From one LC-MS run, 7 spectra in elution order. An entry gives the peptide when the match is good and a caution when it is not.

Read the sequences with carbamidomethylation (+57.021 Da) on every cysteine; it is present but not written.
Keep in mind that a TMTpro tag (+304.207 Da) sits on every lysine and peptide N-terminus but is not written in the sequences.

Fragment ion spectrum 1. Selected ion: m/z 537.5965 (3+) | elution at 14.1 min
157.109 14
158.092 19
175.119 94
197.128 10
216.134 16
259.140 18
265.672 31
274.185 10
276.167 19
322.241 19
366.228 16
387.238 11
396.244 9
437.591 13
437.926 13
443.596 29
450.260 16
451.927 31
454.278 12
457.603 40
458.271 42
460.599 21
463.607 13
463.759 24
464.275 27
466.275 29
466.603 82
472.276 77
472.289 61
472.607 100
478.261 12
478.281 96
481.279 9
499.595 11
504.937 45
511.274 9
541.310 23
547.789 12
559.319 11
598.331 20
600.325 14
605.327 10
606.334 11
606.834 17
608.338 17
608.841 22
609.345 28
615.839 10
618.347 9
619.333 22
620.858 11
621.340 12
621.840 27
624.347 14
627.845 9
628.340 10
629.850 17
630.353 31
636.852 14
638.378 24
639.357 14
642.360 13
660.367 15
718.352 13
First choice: S[+79.9663]RSRTS[+79.9663]PVTR
Reliability: 40%
Lower-ranked matches: S[+79.9663]RSRT[+79.9663]SPVTR (35%); S[+79.9663]RS[+79.9663]RTSPVTR (10%); SRS[+79.9663]RTS[+79.9663]PVTR (5%)
Observed mass: 1609.768 Da
Fragment matches, taking the likeliest candidate: 157.109 y1-H2O, 158.092 y1-NH3, 175.119 y1, 259.140 y2-NH3, 265.672 b2-H3PO4++, 276.167 y2, 387.238 b4-H3PO4++, 454.278 y4-H2O, 472.289 y4, 504.937 prec-H3PO4+++, 541.310 y5-H3PO4, 600.325 a2, 619.333 b8-H3PO4++, 642.360 y6-H3PO4

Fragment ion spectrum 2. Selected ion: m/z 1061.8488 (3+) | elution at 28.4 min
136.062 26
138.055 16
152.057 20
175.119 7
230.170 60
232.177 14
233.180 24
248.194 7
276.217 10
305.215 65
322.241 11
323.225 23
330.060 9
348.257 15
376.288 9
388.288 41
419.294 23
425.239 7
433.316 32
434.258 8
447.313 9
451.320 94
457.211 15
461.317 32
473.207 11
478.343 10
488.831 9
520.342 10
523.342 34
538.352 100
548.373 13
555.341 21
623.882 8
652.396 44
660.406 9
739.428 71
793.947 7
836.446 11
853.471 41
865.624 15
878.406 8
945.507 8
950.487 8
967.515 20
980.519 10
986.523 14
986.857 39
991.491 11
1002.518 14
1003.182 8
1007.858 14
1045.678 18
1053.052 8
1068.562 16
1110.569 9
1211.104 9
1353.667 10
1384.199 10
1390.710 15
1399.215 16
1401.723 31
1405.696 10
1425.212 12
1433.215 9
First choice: RKM[+15.9949]S[+79.9663]GGSTM[+15.9949]SSGGGNTNNSNSK
Reliability: 70%
Lower-ranked matches: RKM[+15.9949]SGGSTM[+15.9949]SS[+79.9663]GGGNTNNSNSK (10%); RKM[+15.9949]SGGSTM[+15.9949]S[+79.9663]SGGGNTNNSNSK (5%); RKM[+15.9949]SGGS[+79.9663]TM[+15.9949]SSGGGNTNNSNSK (5%)
Observed mass: 3182.525 Da
Fragment matches, taking the likeliest candidate: 305.215 tag ion, 447.313 b2++, 451.320 y1, 461.317 b1, 520.342 y2-H2O, 538.352 y2, 555.341 b4-H3PO4++, 652.396 y3, 739.428 y4, 836.446 y5-NH3, 853.471 y5, 865.624 a2, 950.487 y6-NH3, 967.515 y6, 1068.562 y7, 1353.667 y11, 1390.710 b7-H2O

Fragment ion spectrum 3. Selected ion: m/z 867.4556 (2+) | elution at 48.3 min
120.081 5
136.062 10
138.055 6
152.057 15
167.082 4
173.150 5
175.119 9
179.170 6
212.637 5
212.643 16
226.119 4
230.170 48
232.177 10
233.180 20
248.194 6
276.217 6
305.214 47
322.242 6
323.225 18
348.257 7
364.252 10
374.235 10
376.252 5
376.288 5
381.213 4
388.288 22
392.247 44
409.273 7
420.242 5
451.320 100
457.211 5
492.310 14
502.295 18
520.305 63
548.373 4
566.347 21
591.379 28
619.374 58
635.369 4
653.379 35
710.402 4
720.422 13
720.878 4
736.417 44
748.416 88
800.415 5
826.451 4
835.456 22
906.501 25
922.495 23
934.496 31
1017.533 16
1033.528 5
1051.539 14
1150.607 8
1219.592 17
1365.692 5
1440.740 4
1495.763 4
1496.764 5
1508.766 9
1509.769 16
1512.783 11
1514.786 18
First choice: SQVEWM[+15.9949]SDK
Reliability: 99%
Observed mass: 1732.897 Da
Fragment matches: 305.214 tag ion, 364.252 a1, 392.247 b1, 451.320 y1, 492.310 a2, 502.295 b2-H2O, 520.305 b2, 566.347 y2, 591.379 a3, 619.374 b3, 635.369 y3-H2O, 653.379 y3, 720.422 a4, 736.417 y4-CH4SO, 748.416 b4, 800.415 y4, 835.456 prec-CH4SO++, 906.501 a5, 922.495 y5-CH4SO, 934.496 b5, 1017.533 b6-CH4SO, 1051.539 y6-CH4SO, 1150.607 y7-CH4SO, 1219.592 b8-CH4SO

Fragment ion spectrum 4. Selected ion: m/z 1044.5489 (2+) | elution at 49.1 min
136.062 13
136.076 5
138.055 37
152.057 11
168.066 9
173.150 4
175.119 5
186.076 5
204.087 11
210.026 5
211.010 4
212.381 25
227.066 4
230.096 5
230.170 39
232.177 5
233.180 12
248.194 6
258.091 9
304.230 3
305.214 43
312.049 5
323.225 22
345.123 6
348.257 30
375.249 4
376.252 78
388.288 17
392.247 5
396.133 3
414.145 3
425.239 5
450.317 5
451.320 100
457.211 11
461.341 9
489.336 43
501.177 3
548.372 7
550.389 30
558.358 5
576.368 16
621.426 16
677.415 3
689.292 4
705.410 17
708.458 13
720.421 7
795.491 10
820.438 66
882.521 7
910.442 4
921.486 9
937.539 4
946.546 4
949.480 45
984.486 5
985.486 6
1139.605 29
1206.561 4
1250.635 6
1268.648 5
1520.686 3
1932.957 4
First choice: ALSEDEPCSSSAVK
Reliability: 99%
Observed mass: 2087.083 Da
Fragment matches: 230.096 int PC-CO, 258.091 int PC, 305.214 tag ion, 345.123 int PCS, 348.257 a1, 376.252 b1, 451.320 y1, 461.341 a2, 489.336 b2, 548.372 a3, 550.389 y2, 558.358 b3-H2O, 576.368 b3, 621.426 y3, 677.415 a4, 705.410 b4, 708.458 y4, 795.491 y5, 820.438 b5, 882.521 y6, 921.486 a6, 949.480 b6, 1139.605 y8, 1206.561 b8, 1250.635 y9-H2O, 1268.648 y9, 1520.686 b12-H2O

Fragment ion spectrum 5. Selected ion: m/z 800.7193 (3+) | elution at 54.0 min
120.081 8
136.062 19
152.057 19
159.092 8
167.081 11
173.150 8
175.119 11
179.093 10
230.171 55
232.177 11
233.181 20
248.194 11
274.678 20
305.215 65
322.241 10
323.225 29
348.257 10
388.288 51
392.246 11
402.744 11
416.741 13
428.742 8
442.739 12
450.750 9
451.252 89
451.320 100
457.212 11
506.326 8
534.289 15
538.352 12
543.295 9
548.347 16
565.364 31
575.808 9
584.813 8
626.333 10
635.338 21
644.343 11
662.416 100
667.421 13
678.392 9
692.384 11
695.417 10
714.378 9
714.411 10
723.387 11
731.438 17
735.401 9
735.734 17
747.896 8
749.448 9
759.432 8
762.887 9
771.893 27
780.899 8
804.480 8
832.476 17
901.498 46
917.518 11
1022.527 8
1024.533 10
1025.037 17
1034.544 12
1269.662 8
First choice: SRFHS[+79.9663]PSTTWS[+79.9663]PNK
Reliability: 95%
Observed mass: 2399.136 Da
Fragment matches: 120.081 immonium F, 159.092 immonium W, 274.678 b2++, 305.215 tag ion, 392.246 b1, 416.741 b4++, 451.252 b5-H3PO4++, 451.320 y1, 543.295 b7-H3PO4++, 548.347 b2, 565.364 y2, 644.343 b9-H3PO4++, 662.416 y3, 667.421 a3, 678.392 b3-NH3, 695.417 b3, 731.438 y4-H3PO4, 804.480 a4, 832.476 b4, 901.498 b5-H3PO4, 917.518 y5-H3PO4

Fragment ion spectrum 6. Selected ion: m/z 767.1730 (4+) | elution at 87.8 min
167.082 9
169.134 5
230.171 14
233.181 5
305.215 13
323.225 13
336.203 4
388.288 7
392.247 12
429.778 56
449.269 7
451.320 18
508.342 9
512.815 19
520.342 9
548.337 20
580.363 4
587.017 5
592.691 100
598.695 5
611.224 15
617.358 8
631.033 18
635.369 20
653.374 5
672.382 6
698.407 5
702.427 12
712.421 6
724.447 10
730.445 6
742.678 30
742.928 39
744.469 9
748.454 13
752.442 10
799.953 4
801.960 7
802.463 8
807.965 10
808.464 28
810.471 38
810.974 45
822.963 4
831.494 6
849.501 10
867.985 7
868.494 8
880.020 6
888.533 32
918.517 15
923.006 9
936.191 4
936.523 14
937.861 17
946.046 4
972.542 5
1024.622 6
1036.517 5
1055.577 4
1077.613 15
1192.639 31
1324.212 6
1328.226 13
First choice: SGVSITIDDPVRTAQVPS[+79.9663]PPRGK
Reliability: 99%
Observed mass: 3064.663 Da
Fragment matches: 305.215 tag ion, 392.247 b1, 429.778 y5++, 449.269 b2, 451.320 y1, 508.342 y2, 512.815 y7-H3PO4++, 520.342 a3, 548.337 b3, 617.358 b4-H2O, 635.369 b4, 653.374 int PVRTAQ, 712.421 y11-H3PO4++, 730.445 b5-H2O, 742.678 prec-H3PO4++++, 742.928 prec-H3PO4++++ 13C, 744.469 y4-NH3, 748.454 b5, 831.494 b6-H2O, 849.501 b6, 888.533 y14-H3PO4++, 923.006 b15++, 946.046 y15-H3PO4++, 972.542 b16++, 1024.622 y7-H3PO4, 1055.577 b18-H3PO4++, 1077.613 b8, 1192.639 b9

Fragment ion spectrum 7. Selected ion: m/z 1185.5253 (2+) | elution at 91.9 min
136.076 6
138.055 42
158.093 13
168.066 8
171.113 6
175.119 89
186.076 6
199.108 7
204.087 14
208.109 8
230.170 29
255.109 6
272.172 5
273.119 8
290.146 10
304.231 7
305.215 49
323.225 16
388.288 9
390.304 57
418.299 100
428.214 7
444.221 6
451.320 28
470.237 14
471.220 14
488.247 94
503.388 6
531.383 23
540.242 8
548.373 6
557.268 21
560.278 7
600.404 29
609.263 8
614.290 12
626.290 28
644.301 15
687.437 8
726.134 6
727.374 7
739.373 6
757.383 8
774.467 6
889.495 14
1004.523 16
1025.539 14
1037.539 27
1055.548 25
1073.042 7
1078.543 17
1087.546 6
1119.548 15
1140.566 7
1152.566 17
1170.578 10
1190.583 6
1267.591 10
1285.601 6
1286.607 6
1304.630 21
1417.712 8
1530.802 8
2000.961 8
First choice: LLS[+79.9663]SSDDDANILSS[+79.9663]PTDR
Reliability: 60%
Lower-ranked matches: LLSSS[+79.9663]DDDANILSS[+79.9663]PTDR (20%); LLSS[+79.9663]SDDDANILSS[+79.9663]PTDR (15%)
Observed mass: 2369.036 Da
Fragment matches, taking the likeliest candidate: 158.093 y1-NH3, 171.113 int PT-CO, 175.119 y1, 199.108 int PT, 273.119 y2-NH3, 290.146 y2, 305.215 tag ion, 390.304 a1, 418.299 b1, 470.237 y4-H2O, 471.220 y4-NH3, 488.247 y4, 503.388 a2, 531.383 b2, 557.268 y5-H3PO4, 600.404 b3-H3PO4, 644.301 y6-H3PO4, 687.437 b4-H3PO4, 757.383 y7-H3PO4, 774.467 b5-H3PO4, 889.495 b6-H3PO4, 1004.523 b7-H3PO4, 1055.548 y10-H3PO4, 1119.548 b8-H3PO4, 1170.578 y11-H3PO4, 1190.583 b9-H3PO4, 1285.601 y12-H3PO4, 1286.607 y12-H3PO4 13C, 1304.630 b10-H3PO4, 1417.712 b11-H3PO4, 1530.802 b12-H3PO4

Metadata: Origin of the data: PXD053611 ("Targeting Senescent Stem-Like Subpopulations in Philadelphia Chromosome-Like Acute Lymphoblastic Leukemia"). Sample origin: Mus musculus. Cells were lysed, digested, desalted and labelled with TMT16, then pooled. The pool was separated by high-pH HPLC into 40 fractions concatenated to 20. Phosphopeptides were enriched with TiO2 and analysed on a Q Exactive HF. Cleaved with trypsin. For these measurements the instrument was Q Exactive HF and fragmentation was done by HCD.